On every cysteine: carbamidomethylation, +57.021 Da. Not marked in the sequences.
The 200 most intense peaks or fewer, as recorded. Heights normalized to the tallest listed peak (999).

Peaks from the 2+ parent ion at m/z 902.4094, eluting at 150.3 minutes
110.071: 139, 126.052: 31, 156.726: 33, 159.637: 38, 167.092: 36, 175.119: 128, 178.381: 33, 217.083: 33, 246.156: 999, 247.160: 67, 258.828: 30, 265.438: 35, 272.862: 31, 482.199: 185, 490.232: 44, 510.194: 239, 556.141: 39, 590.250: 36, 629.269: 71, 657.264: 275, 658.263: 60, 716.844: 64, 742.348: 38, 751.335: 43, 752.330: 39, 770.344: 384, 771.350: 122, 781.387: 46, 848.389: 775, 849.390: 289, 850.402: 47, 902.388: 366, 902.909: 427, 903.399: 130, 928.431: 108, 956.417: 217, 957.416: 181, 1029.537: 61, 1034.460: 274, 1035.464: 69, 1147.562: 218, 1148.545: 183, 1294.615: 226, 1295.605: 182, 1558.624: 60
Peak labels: 110.071: H immonium, 175.119: y1+, 217.083: a2+, 246.156: y2+, 247.160: y2+ isotope, 482.199: a5+, 490.232: y4+, 510.194: b5+, 629.269: a6+, 657.264: b6+, 658.263: b6+ isotope, 742.348: a7+, 751.335: y7+, 770.344: b7+, 771.350: b7+ isotope, 848.389: y8+, 849.390: y8+ isotope, 928.431: a8+, 956.417: b8+, 957.416: b8+ isotope, 1034.460: y9+, 1035.464: y9+ isotope, 1147.562: y10+, 1294.615: y11+
Interpretation: DEAGHFLWPGFGEN[Deamidated]AR (confidence 99%)
Modifications: deamidation on N14; Formula: C82H110N22O25; Calculated monoisotopic mass: 1802.8012 Da; Precursor mass error: +1.7 ppm; Share of listed intensity explained: 73%; Protein match: Phosphoenolpyruvate carboxykinase [GTP], mitochondrial (PCK2, Q16822); Location: 538-553

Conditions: Source organism: Homo sapiens. Conditions of this sample: method: Q Exactive, LC-MS/MS. Digested with trypsin. The experiment used HCD for fragmentation.